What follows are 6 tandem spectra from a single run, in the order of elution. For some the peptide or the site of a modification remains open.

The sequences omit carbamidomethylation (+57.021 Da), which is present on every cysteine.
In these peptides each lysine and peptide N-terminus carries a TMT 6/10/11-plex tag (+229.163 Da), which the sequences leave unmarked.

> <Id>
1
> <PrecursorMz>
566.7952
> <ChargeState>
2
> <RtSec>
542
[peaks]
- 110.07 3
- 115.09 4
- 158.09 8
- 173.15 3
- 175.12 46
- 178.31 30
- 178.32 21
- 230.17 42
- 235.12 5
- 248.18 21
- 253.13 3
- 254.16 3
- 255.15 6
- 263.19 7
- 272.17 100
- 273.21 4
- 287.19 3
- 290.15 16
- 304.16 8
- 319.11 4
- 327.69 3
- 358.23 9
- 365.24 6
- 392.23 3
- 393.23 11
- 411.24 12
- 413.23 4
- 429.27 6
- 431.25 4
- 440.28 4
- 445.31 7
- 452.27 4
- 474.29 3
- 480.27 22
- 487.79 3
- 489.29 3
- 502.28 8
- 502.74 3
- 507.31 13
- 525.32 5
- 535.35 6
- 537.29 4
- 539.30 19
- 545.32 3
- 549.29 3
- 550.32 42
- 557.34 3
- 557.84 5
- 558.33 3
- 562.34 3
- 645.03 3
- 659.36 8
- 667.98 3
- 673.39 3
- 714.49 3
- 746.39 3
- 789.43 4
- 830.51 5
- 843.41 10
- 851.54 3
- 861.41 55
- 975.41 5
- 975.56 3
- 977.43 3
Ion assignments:
* 175.12 = y1 +R
* 272.17 = y2 +P
* 358.23 = b1 +Q
* 429.27 = b2 +A
* 659.36 = b4 +TE
* 746.39 = b5 +S
* 861.41 = b6 +D
* 158.09 = y1-NH3
* 254.16 = y2-H2O
* 255.15 = y2-NH3
* 843.41 = b6-H2O
* 230.17 = tag ion
First choice: QATESDPR (prob. 0.85); else something unlisted (prob. 0.15)
Backbone bonds with an ion: 6 of 7

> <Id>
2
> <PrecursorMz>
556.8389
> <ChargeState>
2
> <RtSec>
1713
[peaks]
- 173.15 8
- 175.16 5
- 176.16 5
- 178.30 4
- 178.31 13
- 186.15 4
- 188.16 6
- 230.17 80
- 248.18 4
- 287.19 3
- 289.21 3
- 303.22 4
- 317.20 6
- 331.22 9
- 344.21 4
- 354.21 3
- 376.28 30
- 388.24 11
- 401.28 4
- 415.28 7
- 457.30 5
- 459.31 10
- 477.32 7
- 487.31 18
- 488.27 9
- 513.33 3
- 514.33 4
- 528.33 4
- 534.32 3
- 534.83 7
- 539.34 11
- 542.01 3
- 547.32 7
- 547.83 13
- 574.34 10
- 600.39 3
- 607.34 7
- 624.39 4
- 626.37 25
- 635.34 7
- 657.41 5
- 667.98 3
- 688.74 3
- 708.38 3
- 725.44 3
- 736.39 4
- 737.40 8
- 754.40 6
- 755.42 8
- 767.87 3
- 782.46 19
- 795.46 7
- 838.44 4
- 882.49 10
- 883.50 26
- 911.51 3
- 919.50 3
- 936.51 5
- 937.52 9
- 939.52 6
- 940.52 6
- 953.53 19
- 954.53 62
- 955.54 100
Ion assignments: nothing assigned
First choice: no reliable match

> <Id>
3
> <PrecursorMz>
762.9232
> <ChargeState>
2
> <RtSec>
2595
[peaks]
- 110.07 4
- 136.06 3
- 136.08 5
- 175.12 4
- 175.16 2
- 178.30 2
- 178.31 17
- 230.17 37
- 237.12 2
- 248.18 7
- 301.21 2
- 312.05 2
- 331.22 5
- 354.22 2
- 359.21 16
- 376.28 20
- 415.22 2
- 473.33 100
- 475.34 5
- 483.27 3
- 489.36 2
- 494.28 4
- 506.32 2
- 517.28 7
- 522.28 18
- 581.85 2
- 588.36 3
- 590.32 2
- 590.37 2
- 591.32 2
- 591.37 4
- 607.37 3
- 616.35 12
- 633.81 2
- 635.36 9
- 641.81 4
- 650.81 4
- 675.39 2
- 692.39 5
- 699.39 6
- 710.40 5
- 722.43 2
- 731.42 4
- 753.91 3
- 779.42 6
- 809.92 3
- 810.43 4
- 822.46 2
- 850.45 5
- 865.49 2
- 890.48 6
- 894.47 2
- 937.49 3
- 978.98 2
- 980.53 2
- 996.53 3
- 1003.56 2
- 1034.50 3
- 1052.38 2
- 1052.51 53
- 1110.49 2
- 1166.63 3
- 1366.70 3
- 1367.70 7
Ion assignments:
* 376.28 = y1 +K
* 473.33 = y2 +P
* 588.36 = y3 +D
* 675.39 = y4 +S
* 1003.56 = y7 +TNL
* 1166.63 = y8 +Y
* 359.21 = b1 +E
* 522.28 = b2 +Y
* 850.45 = b5 +TNL
* 937.49 = b6 +S
* 1052.51 = b7 +D
* 1034.50 = b7-H2O
* 331.22 = a1
* 494.28 = a2
* 822.46 = a5
* 753.91 = prec-H2O^2
* 136.08 = immonium Y
* 230.17 = tag ion
First choice: EYTNLSDPK (prob. 0.70); else something unlisted (prob. 0.30)

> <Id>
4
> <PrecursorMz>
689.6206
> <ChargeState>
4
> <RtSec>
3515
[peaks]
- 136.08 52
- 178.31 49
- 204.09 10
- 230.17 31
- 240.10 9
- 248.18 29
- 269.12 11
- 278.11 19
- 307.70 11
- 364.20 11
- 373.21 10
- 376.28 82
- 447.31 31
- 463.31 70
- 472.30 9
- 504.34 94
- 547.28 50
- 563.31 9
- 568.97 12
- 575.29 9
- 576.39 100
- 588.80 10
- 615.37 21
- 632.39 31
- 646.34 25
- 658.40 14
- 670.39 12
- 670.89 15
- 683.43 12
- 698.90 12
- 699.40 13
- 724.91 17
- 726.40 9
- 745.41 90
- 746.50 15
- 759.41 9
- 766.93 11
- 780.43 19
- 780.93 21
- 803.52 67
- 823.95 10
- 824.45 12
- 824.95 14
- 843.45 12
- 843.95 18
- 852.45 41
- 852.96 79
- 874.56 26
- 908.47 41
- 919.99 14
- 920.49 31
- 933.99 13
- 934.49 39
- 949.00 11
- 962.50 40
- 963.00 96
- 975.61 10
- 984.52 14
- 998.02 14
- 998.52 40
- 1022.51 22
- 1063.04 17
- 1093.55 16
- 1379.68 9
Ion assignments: nothing assigned
First choice: no peptide assigned

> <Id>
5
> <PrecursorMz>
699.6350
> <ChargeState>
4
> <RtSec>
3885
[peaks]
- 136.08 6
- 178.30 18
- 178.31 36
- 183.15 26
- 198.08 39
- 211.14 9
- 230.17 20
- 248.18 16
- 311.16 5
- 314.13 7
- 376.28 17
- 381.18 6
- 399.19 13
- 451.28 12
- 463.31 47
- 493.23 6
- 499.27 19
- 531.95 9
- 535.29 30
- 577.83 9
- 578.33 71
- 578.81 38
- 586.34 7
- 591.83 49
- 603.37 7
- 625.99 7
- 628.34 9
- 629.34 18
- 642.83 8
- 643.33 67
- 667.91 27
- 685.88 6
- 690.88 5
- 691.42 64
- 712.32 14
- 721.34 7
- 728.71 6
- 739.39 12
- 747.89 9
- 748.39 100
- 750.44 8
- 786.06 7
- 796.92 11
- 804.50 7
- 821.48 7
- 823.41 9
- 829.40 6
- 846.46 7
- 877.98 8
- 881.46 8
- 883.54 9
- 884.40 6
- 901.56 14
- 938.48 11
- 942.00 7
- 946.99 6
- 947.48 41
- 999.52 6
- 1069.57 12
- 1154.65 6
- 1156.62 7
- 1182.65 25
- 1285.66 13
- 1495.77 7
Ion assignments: nothing assigned
First choice: no reliable match

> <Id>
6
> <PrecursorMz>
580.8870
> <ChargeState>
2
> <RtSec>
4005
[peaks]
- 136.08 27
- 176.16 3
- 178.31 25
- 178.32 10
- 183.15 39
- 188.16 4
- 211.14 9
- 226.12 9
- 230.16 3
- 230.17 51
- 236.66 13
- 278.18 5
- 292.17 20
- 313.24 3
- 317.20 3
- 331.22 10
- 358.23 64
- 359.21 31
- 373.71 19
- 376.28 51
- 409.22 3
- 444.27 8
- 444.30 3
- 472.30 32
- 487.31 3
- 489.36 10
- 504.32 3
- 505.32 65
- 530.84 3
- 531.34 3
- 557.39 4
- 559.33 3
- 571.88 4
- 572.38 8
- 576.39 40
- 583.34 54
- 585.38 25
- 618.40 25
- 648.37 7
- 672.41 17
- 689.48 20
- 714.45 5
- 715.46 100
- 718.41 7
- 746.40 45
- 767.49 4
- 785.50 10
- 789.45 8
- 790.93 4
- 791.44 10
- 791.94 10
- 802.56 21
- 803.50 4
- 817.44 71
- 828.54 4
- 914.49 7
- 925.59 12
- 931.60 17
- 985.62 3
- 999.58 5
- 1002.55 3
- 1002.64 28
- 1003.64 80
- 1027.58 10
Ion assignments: nothing assigned
First choice: unassigned
Part of the spectrum fits: QPQYAPLPIEK (3+), giving y1 376.28, y2 505.32, b3 583.34, y3 618.40, y4 715.46, b4 746.40, b5 817.44, y5 828.54, b6 914.49, y6 925.59, b7 1027.58

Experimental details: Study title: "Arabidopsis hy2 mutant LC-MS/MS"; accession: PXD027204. Sampled organism(s): Arabidopsis thaliana. The study asks how the phytochromobilin synthase gene HY2 takes part in the salt stress response of Arabidopsis. Seedlings of wild type (Col-4) and the hy2 mutant were treated with 200 mM NaCl or water (mock) for 5 h. Proteins were compared by TMT6-labelled quantitative proteomics with peptide pre-fractionation. Seedlings lysed in urea/SDS buffer, FASP digestion, TMT6 labelling, offline pre-fractionation on Ultimate 3000, nano-LC-MS/MS on Orbitrap Fusion Lumos with EASY-nLC; Proteome Discoverer 2.1 and Scaffold Q+. Recorded for this sample: strain: Col-4; material: seedlings; genotype: wild type; medium: half-strength Murashige and Skoog, 1% sucrose, agar; fraction: 5. enzyme=trypsin. Precursors were fragmented using HCD; instrument: Orbitrap Fusion Lumos.